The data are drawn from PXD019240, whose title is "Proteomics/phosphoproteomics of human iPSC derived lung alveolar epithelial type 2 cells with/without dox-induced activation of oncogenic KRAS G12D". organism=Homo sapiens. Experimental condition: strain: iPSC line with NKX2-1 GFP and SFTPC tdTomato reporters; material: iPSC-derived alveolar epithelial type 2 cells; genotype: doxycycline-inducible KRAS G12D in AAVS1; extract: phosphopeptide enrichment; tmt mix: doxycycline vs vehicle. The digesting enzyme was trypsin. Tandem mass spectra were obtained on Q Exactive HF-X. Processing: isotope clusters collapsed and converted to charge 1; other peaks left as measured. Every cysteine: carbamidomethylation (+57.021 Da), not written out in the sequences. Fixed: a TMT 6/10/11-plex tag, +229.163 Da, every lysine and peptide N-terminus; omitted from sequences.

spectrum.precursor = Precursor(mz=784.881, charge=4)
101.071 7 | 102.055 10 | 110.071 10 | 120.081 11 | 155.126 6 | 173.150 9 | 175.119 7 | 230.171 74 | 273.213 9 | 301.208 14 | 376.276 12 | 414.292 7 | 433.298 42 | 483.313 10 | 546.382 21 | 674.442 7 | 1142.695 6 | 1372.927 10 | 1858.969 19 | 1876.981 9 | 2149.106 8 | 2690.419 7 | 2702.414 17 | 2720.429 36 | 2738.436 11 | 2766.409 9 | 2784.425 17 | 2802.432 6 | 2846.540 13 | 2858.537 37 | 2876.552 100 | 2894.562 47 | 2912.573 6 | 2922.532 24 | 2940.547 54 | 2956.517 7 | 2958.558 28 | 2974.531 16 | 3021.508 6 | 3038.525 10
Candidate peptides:
* ALS(+79.97)SSKQSS(+79.97)SSRDDNM(+15.99)FQIGK (0.15)
* ALS(+79.97)SSKQSSSS(+79.97)RDDNM(+15.99)FQIGK (0.15)
* ALS(+79.97)SSKQS(+79.97)SSSRDDNM(+15.99)FQIGK (0.10)
* ALS(+79.97)SSKQSSS(+79.97)SRDDNM(+15.99)FQIGK (0.10)
Marked peaks for the leading candidate:
101.071: imm(Q)
120.081: imm(F)
230.171: intact tag
273.213: a1
301.208: b1
376.276: y1
414.292: b2
433.298: y2
483.313: b3-H3PO4
546.382: y3
674.442: y4
1142.695: b7-H3PO4